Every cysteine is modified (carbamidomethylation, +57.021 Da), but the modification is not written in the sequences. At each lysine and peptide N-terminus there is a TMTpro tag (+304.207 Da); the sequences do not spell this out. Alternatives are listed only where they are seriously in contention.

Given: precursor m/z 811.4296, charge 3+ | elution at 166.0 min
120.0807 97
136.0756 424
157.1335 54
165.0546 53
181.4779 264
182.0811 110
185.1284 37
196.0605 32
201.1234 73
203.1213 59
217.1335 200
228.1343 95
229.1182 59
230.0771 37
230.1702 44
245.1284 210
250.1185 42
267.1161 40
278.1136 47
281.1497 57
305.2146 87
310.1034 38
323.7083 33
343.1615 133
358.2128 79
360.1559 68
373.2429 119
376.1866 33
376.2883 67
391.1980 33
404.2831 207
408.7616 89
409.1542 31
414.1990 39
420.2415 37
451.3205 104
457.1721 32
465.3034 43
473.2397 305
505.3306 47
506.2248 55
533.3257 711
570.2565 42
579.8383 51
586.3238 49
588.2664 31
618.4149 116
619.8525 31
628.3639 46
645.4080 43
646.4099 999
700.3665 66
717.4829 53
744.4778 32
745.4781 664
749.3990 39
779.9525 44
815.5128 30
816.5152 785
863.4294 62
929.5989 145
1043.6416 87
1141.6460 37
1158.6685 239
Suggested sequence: VEIVAINDPFIDLNYMVY
Estimated probability: 0.99
Chemical formula: C108[13C]7H175N21[15N]2O32S
Error: -0.0 ppm
Intensity explained: 82%
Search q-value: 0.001
Precursor neutral mass: 2431.267 Da
Cleavage: one end was not made by the enzyme
Peaks accounted for:
120.0807 97 immonium F
136.0756 424 immonium Y
157.1335 54 internal AI-CO
165.0546 53 none
181.4779 264 none
182.0811 110 y1
185.1284 37 internal AI
196.0605 32 none
201.1234 73 internal ID-CO
203.1213 59 none
217.1335 200 internal PF-CO
228.1343 95 internal IN
229.1182 59 internal ID
230.0771 37 internal ND
230.1702 44 none
245.1284 210 internal PF
250.1185 42 internal NY-CO
267.1161 40 none
278.1136 47 internal NY
281.1497 57 y2
305.2146 87 cleaved tag
310.1034 38 none
323.7083 33 none
343.1615 133 internal IND
358.2128 79 internal PFI
360.1559 68 internal DPF
373.2429 119 none
376.1866 33 internal FID
376.2883 67 a1
391.1980 33 internal LNY
404.2831 207 b1
408.7616 89 none
409.1542 31 internal NYM
414.1990 39 internal AIND
420.2415 37 none
451.3205 104 none
457.1721 32 none
465.3034 43 none
473.2397 305 internal DPFI
505.3306 47 a2
506.2248 55 internal DLNY
533.3257 711 b2
570.2565 42 none
579.8383 51 none
586.3238 49 internal PFIDL
588.2664 31 none
618.4149 116 a3
619.8525 31 none
628.3639 46 none
645.4080 43 none
646.4099 999 b3
700.3665 66 internal PFIDLN
717.4829 53 a4
744.4778 32 none
745.4781 664 b4
749.3990 39 none
779.9525 44 none
815.5128 30 none
816.5152 785 b5
863.4294 62 none
929.5989 145 b6
1043.6416 87 b7
1141.6460 37 b8-NH3
1158.6685 239 b8

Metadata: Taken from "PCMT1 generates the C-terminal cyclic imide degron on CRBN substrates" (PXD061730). Species listed for the study: Homo sapiens and Mus musculus. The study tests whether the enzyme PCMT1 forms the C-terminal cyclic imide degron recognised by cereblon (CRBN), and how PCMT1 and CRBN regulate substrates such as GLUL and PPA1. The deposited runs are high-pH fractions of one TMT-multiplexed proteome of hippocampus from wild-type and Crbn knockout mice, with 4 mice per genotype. Sample conditions: run type: fraction series; material: hippocampus; tmt channels: wild type and Crbn knockout mice (4 each); fraction: 14. The proteins underwent trypsin digestion. Precursors were fragmented using HCD; instrument: Orbitrap Eclipse.